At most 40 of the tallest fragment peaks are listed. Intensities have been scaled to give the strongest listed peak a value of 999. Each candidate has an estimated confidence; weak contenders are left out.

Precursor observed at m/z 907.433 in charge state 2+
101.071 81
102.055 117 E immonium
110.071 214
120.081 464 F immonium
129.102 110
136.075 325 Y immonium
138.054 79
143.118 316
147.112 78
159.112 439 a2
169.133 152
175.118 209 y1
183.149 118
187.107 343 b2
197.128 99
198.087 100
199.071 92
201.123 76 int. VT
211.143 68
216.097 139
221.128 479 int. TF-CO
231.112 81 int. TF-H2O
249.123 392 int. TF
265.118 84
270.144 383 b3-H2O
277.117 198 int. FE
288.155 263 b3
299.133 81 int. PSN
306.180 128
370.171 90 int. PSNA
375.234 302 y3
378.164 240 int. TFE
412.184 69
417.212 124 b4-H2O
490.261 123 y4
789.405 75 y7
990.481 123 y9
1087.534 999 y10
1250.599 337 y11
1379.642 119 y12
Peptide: SVTFEYPSNAVEDVTR
Chance of being right: 0.99
Modifications: none; Elemental formula: C79H120N20O29; Calculated monoisotopic mass: 1812.8530 Da; Cleavages seen: 10 of 15; Species: Rattus norvegicus; Peptide ends: one end was not made by the enzyme; Residues whose order the peaks leave open: S1-V2, S8-N9, A10-E12, V14-T15

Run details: The sample derives from Rattus norvegicus. Peptides were produced with trypsin as the protease.